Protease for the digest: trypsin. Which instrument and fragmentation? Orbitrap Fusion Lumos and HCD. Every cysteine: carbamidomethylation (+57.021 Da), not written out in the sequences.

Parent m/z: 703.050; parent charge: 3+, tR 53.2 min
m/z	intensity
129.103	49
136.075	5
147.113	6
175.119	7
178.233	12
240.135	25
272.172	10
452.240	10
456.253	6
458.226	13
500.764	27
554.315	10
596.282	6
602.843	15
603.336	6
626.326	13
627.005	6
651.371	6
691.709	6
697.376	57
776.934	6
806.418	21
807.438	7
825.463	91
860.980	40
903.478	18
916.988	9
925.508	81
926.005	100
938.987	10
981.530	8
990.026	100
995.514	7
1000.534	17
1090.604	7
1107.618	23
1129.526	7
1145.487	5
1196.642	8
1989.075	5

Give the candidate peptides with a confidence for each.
{"KEEAPSLRPVPPPISGGGYR": "99%"}

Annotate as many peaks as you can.
136.075 → immonium Y
175.119 → y1
240.135 → b2-H2O
452.240 → y9 2+
456.253 → b8 2+
458.226 → b4
500.764 → y10 2+
554.315 → b10 2+
596.282 → y6
602.843 → b11 2+
651.371 → b12 2+
697.376 → prec-NH3 3+
776.934 → y15 2+
806.418 → y8
825.463 → y16 2+
860.980 → y17 2+
903.478 → y9
916.988 → y18-NH3 2+
925.508 → y18 2+
926.005 → y18 2+ iso1
990.026 → y19 2+
1000.534 → y10
1090.604 → b10-NH3
1107.618 → b10
1196.642 → y12